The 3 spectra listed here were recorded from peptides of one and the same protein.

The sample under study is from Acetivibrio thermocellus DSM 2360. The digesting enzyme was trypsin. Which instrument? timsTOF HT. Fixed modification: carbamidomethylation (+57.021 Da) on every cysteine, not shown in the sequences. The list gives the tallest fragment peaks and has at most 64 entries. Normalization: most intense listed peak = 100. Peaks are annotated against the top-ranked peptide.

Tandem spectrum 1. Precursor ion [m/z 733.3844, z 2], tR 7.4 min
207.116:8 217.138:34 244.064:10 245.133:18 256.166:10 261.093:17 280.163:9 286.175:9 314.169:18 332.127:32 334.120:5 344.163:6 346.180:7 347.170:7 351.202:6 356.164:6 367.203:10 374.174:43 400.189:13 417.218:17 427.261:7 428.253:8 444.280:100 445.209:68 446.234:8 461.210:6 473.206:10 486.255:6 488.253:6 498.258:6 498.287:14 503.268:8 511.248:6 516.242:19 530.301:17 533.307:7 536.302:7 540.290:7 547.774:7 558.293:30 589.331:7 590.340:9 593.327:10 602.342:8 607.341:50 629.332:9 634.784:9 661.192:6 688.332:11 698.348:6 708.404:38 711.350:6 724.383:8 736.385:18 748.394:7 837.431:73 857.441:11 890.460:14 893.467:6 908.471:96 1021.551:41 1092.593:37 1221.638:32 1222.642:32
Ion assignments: 444.280 (y4), 607.341 (y5), 736.385 (y6), 837.431 (y7), 908.471 (y8), 1021.551 (y9), 1092.593 (y10), 1221.638 (y11), 245.133 (b2), 374.174 (b3), 445.209 (b4), 558.293 (b5), 629.332 (b6), 427.261 (y4-NH3), 589.331 (y5-H2O), 890.460 (y8-H2O), 356.164 (b3-H2O), 540.290 (b5-H2O), 217.138 (a2), 346.180 (a3), 417.218 (a4), 530.301 (a5), 724.383 (precursor-H2O²⁺), 256.166 (internal ALA), 286.175 (internal LAT), 314.169 (internal EAL), 332.127 (internal MEA), 1222.642 (y11+i)
Call: LMEALATEYPTVK (confidence 0.99)

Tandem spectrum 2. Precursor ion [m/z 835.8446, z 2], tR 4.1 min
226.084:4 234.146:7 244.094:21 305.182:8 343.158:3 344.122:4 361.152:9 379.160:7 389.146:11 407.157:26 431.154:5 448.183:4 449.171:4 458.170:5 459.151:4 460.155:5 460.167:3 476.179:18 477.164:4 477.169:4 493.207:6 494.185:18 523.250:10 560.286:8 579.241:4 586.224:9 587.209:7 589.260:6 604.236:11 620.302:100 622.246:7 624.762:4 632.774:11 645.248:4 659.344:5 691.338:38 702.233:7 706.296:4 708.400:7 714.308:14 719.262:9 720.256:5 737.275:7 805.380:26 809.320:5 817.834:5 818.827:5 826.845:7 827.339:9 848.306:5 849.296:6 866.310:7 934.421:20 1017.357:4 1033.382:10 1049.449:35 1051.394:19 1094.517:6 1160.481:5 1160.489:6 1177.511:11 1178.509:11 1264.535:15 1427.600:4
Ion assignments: 234.146 (y2), 305.182 (y3), 523.250 (y4), 620.302 (y5), 691.338 (y6), 805.380 (y7), 934.421 (y8), 1049.449 (y9), 1177.511 (y10), 589.260 (y10²⁺), 1264.535 (y11), 632.774 (y11²⁺), 1427.600 (y12), 714.308 (y12²⁺), 244.094 (b2), 407.157 (b3), 494.185 (b4), 622.246 (b5), 737.275 (b6), 866.310 (b7), 1051.394 (b9), 1160.489 (y10-NH3), 226.084 (b2-H2O), 389.146 (b3-H2O), 476.179 (b4-H2O), 477.164 (b4-NH3), 604.236 (b5-H2O), 719.262 (b6-H2O), 720.256 (b6-NH3), 848.306 (b7-H2O), 849.296 (b7-NH3), 1033.382 (b9-H2O), 379.160 (a3), 826.845 (precursor-H2O²⁺), 827.339 (precursor-NH3²⁺), 460.167 (internal SQDE), 493.207 (internal NYSQ), 1178.509 (y10+i)
Call: ENYSQDENAPW(+31.99)ASK (confidence 0.90)

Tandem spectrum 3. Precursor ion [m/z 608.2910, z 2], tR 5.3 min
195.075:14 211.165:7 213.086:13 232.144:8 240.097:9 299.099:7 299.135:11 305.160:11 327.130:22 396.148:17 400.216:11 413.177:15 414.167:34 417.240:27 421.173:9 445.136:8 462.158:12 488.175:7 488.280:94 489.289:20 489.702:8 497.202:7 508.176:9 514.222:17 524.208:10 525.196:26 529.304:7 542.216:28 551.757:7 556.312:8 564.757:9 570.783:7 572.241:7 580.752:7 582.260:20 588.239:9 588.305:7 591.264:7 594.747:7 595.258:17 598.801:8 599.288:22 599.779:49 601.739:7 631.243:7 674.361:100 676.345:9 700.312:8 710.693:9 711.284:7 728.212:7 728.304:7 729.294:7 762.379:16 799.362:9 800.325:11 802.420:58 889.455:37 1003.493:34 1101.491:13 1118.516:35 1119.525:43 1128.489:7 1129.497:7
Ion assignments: 417.240 (y3), 488.280 (y4), 674.361 (y5), 802.420 (y6), 889.455 (y7), 1003.493 (y8), 1118.516 (y9), 213.086 (b2), 327.130 (b3), 414.167 (b4), 542.216 (b5), 728.304 (b6), 400.216 (y3-NH3), 1101.491 (y9-NH3), 195.075 (b2-H2O), 396.148 (b4-H2O), 524.208 (b5-H2O), 525.196 (b5-NH3), 711.284 (b6-NH3), 299.135 (a3), 514.222 (a5), 599.288 (precursor-H2O²⁺), 599.779 (precursor-NH3²⁺), 1119.525 (y9+i)
Call: PDNSQWALER (confidence 0.99)

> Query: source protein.
Beta-xylanase (Cthe_1838, A3DGI0).

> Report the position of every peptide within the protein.
ENYSQDENAPWASK (304-317), LMEALATEYPTVK (331-343), PDNSQWALER (475-484).

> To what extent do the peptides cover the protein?
Of the 619 residues in the protein, the peptides cover 37, or 6%.